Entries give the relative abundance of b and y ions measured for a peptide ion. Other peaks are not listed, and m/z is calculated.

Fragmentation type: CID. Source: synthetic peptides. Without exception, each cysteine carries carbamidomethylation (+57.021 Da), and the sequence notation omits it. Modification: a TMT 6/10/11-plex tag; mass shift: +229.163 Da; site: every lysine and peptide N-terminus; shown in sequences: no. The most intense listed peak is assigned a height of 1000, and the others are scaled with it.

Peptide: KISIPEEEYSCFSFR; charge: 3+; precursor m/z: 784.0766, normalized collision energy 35
294.218,120 [b1^2+]; 322.187,30 [y2]; 350.760,200 [b2^2+]; 358.663,20 [y5^2+]; 394.276,1000 [b3^2+]; 402.179,10 [y6^2+]; 409.219,80 [y3]; 450.818,590 [b4^2+]
499.344,50 [b5^2+]; 556.288,100 [y4]; 563.865,370 [b6^2+]; 587.428,170 [b1]; 612.753,20 [y9^2+]; 628.387,460 [b7^2+]; 677.274,20 [y10^2+]; 692.908,690 [b8^2+]
700.512,120 [b2]; 716.318,240 [y5]; 725.801,440 [y11^2+]; 774.440,80 [b9^2+]; 787.544,200 [b3]; 803.350,430 [y6]; 817.956,130 [b10^2+]; 882.401,130 [y14^2+]
897.971,70 [b11^2+]; 900.628,600 [b4]; 966.414,430 [y7]; 971.505,70 [b12^2+]; 997.681,30 [b5]; 1015.021,100 [b13^2+]; 1088.555,130 [b14^2+]; 1095.456,280 [y8]
1126.724,30 [b6]; 1224.499,300 [y9]; 1255.766,20 [b7]; 1353.542,90 [y10]; 1384.809,20 [b8]; 1450.594,760 [y11]; 1563.678,40 [y12]; 1650.710,30 [y13]
1763.795,20 [y14]

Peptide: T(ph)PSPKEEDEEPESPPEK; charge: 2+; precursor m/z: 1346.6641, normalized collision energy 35
376.276,10 [y1]; 411.184,20 [b1]; 505.318,60 [y2]; 602.371,50 [y3]; 692.322,10 [b4]; 699.424,290 [y4]; 776.371,90 [b9^2+]; 786.456,130 [y5]
915.498,10 [y6]; 997.456,20 [b13^2+]; 1001.007,40 [y13^2+]; 1012.551,340 [y7]; 1049.580,60 [b5]; 1093.049,20 [y15^2+]; 1094.509,20 [b15^2+]; 1141.594,1000 [y8]
1159.030,40 [b16^2+]; 1270.636,250 [y9]; 1307.665,30 [b7]; 1385.663,60 [y10]; 1422.692,90 [b8]; 1514.706,20 [y11]; 1551.734,20 [b9]; 1643.749,20 [y12]
1680.777,80 [b10]; 1906.872,50 [b12]; 1993.904,20 [b13]

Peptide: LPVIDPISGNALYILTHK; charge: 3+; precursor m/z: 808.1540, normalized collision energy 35
257.171,33 [y2^2+]; 307.695,33 [y3^2+]; 343.254,311 [b1]; 364.237,33 [y4^2+]; 376.276,590 [y1]; 420.779,66 [y5^2+]; 440.307,33 [b2]; 502.311,66 [y6^2+]
513.335,361 [y2]; 539.375,82 [b3]; 558.853,98 [y7^2+]; 594.371,82 [y8^2+]; 614.382,525 [y3]; 651.393,98 [y9^2+]; 652.460,279 [b4]; 679.903,148 [y10^2+]
723.419,246 [y11^2+]; 727.466,476 [y4]; 767.486,705 [b5]; 779.961,1000 [y12^2+]; 828.488,590 [y13^2+]; 840.550,230 [y5]; 864.539,98 [b6]; 886.001,180 [y14^2+]
942.543,115 [y15^2+]; 977.623,246 [b7]; 1003.614,279 [y6]; 1024.093,148 [b17^2+]; 1040.604,803 [y17^2+]; 1064.655,49 [b8]; 1116.698,213 [y7]; 1121.677,33 [b9]
1187.735,82 [y8]; 1235.720,33 [b10]; 1306.757,82 [b11]; 1358.799,16 [y10]; 1419.841,66 [b12]; 1445.831,49 [y11]; 1582.904,16 [b13]; 1655.968,33 [y13]

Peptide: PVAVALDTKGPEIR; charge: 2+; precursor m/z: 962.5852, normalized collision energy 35
288.203,103 [y2]; 426.291,264 [b2]; 497.328,471 [b3]; 514.298,57 [y4]; 515.316,138 [y7^2+]; 571.320,138 [y5]; 572.830,34 [y8^2+]; 596.397,391 [b4]
629.372,11 [y9^2+]; 664.890,34 [y10^2+]; 667.434,276 [b5]; 677.429,57 [b9^2+]; 705.940,34 [b10^2+]; 714.425,80 [y11^2+]; 780.518,138 [b6]; 799.477,11 [y13^2+]
875.529,241 [b13^2+]; 895.545,942 [b7]; 928.578,57 [y6]; 996.593,34 [b8]; 1029.625,1000 [y7]; 1144.652,195 [y8]; 1257.736,126 [y9]; 1328.774,207 [y10]
1353.851,69 [b9]; 1410.872,34 [b10]; 1427.842,92 [y11]; 1498.879,46 [y12]; 1597.948,23 [y13]; 1636.967,57 [b12]; 1750.052,34 [b13]

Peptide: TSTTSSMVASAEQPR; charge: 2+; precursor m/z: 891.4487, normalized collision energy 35
272.172,103 [y2]; 331.218,396 [b1]; 379.693,69 [y7^2+]; 400.230,569 [y3]; 418.250,224 [b2]; 494.748,69 [y9^2+]; 519.298,276 [b3]; 529.273,103 [y4]
600.310,224 [y5]; 620.345,328 [b4]; 632.304,17 [y12^2+]; 687.342,569 [y6]; 707.377,379 [b5]; 758.379,896 [y7]; 794.409,569 [b6]; 857.448,638 [y8]
925.450,672 [b7]; 988.488,431 [y9]; 1024.518,1000 [b8]; 1075.520,569 [y10]; 1095.555,517 [b9]; 1162.552,741 [y11]; 1182.587,293 [b10]; 1253.625,172 [b11]
1263.600,586 [y12]; 1364.647,500 [y13]; 1382.667,689 [b12]; 1451.679,638 [y14]; 1510.726,448 [b13]; 1607.778,138 [b14]

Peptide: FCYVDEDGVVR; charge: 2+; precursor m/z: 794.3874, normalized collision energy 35
274.187,10 [y2]; 373.256,10 [y3]; 377.239,120 [b1]; 395.190,20 [y7^2+]; 430.277,1000 [y4]; 537.269,120 [b2]; 545.304,180 [y5]; 606.272,20 [y10^2+]
674.347,710 [y6]; 700.333,140 [b3]; 799.401,80 [b4]; 888.442,50 [y8]; 914.428,560 [b5]; 1043.471,80 [b6]; 1051.505,60 [y9]; 1158.497,360 [b7]
1211.536,50 [y10]; 1215.519,50 [b8]; 1314.587,30 [b9]; 1413.656,30 [b10]

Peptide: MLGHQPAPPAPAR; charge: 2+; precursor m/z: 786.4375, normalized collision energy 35
343.209,100 [y3]; 361.211,350 [b1]; 414.246,20 [y4]; 447.247,20 [b6^2+]; 452.754,60 [y9^2+]; 474.295,300 [b2]; 482.765,50 [b7^2+]; 511.299,70 [y5]
521.283,10 [y10^2+]; 531.316,320 [b3]; 549.794,40 [y11^2+]; 606.336,40 [y12^2+]; 608.352,750 [y6]; 615.337,40 [b10^2+]; 668.375,470 [b4]; 679.389,70 [y7]
699.382,40 [b12^2+]; 776.441,1000 [y8]; 796.434,730 [b5]; 893.486,70 [b6]; 904.500,330 [y9]; 964.524,640 [b7]; 1041.559,260 [y10]; 1061.576,20 [b8]
1098.580,480 [y11]; 1211.664,320 [y12]; 1229.666,110 [b10]; 1397.756,80 [b12]

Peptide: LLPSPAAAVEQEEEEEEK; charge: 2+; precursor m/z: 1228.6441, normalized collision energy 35
343.254,120 [b1]; 376.276,160 [y1]; 456.338,1000 [b2]; 505.318,220 [y2]; 553.391,50 [b3]; 634.361,270 [y3]; 640.423,370 [b4]; 737.476,10 [b5]
753.854,10 [y10^2+]; 763.404,300 [y4]; 808.513,270 [b6]; 879.550,340 [b7]; 892.446,300 [y5]; 908.936,120 [y14^2+]; 950.587,400 [b8]; 952.452,40 [y15^2+]
1000.979,320 [y16^2+]; 1021.489,440 [y6]; 1049.656,400 [b9]; 1057.521,390 [y17^2+]; 1150.531,570 [y7]; 1178.698,380 [b10]; 1278.590,350 [y8]; 1306.757,140 [b11]
1407.632,770 [y9]; 1435.799,190 [b12]; 1506.701,520 [y10]; 1564.842,160 [b13]; 1577.738,500 [y11]; 1648.775,340 [y12]; 1693.885,150 [b14]; 1719.812,80 [y13]
1816.865,620 [y14]; 1822.927,140 [b15]; 1903.897,140 [y15]; 1951.970,130 [b16]

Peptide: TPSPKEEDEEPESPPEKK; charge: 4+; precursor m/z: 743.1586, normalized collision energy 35
331.218,128 [b1]; 367.270,128 [y2^2+]; 376.276,51 [y1]; 424.924,13 [y7^3+]; 431.792,26 [y3^2+]; 457.275,13 [y8^3+]; 480.318,38 [y4^2+]; 485.310,38 [b5^2+]
515.303,51 [b3]; 528.845,487 [y5^2+]; 549.832,90 [b6^2+]; 572.361,436 [y6^2+]; 581.645,26 [y11^3+]; 612.355,13 [b4]; 614.353,115 [b7^2+]; 624.659,38 [y12^3+]
636.882,38 [y7^2+]; 667.674,26 [y13^3+]; 671.866,782 [b8^2+]; 685.408,718 [y8^2+]; 733.534,154 [y2]; 736.388,64 [b9^2+]; 749.930,26 [y9^2+]; 786.760,64 [y14^3+]
800.909,308 [b10^2+]; 814.451,269 [y10^2+]; 819.111,179 [y15^3+]; 848.121,13 [y16^3+]; 849.435,38 [b11^2+]; 862.576,26 [y3]; 865.453,26 [b17^3+]; 871.964,64 [y11^2+]
880.472,1000 [y17^3+]; 913.957,449 [b12^2+]; 936.486,77 [y12^2+]; 957.473,154 [b13^2+]; 959.629,103 [y4]; 969.613,13 [b5]; 1001.007,13 [y13^2+]; 1056.682,115 [y5]
1119.047,26 [b16^2+]; 1143.714,26 [y6]; 1227.698,13 [b7]; 1271.678,26 [y16^2+]; 1272.756,13 [y7]; 1342.725,13 [b8]; 1369.809,38 [y8]; 1471.768,13 [b9]
1600.811,13 [b10]

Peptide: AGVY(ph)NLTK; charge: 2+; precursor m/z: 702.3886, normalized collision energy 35
301.207,600 [b1]; 358.229,340 [b2]; 376.276,630 [y1]; 457.297,450 [b3]; 477.323,560 [y2]; 552.289,10 [y7^2+]; 590.407,260 [y3]; 704.450,20 [y4]
814.370,310 [b5]; 927.454,380 [b6]; 947.480,350 [y5]; 1028.502,220 [b7]; 1046.548,470 [y6]; 1103.570,1000 [y7]

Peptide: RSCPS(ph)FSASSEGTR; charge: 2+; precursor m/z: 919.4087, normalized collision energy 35
333.188,520 [y3]; 386.271,200 [b1]; 462.231,150 [y4]; 473.303,170 [b2]; 549.263,250 [y5]; 554.719,20 [y10^2+]; 566.246,40 [b7^2+]; 601.765,70 [b8^2+]
633.334,1000 [b3]; 636.295,230 [y6]; 645.281,30 [b9^2+]; 707.332,400 [y7]; 730.387,90 [b4]; 753.318,30 [b11^2+]; 794.364,470 [y8]; 832.353,240 [b13^2+]
897.385,500 [b5]; 941.432,470 [y9]; 1044.453,110 [b6]; 1108.431,480 [y10]; 1202.523,110 [b8]; 1205.483,840 [y11]; 1289.555,40 [b9]; 1365.514,50 [y12]
1452.546,250 [y13]; 1505.629,250 [b11]; 1562.651,20 [b12]